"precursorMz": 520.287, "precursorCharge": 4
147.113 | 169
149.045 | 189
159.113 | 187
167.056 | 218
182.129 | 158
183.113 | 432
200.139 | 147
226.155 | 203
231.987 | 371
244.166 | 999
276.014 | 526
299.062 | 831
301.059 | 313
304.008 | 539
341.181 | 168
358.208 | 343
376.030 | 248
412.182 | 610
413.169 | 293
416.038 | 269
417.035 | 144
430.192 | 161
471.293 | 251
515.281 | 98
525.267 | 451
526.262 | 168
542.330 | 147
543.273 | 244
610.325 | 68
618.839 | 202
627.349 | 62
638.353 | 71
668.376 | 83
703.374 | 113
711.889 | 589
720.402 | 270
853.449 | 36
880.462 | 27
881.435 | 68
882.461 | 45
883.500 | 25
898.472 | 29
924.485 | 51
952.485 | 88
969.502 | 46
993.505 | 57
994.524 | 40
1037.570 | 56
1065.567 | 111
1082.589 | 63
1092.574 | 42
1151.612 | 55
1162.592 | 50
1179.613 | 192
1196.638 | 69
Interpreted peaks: y1 147.113 | y2 244.166 | y3 358.208 | y4 471.293 | y5 542.330 | y11++ 627.349 | y13++ 720.402 | b4 413.169 | y2-H2O 226.155 | y3-NH3 341.181 | y11-NH3++ 618.839 | y12-NH3++ 668.376 | y13-NH3++ 711.889 | a2 183.113
Candidates, best first:
  (pyro)-QVSDLISVLREANQAINPK | 90%
Molecular formula: C90H152N26O30
Theoretical neutral mass: 2077.1168 Da
Bonds covered: 8 of 18
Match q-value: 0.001
Source protein: Probable ATP-dependent RNA helicase DDX5 (Ddx5, Q61656)
Position in protein: 452-470

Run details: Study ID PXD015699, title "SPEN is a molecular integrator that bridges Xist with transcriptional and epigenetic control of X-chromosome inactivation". The sample was obtained from Mus musculus. The sample: material: nuclear extract; extract: GFP-trap immunoprecipitate. Digestion enzyme: trypsin. Acquired on Q Exactive HF-X with HCD.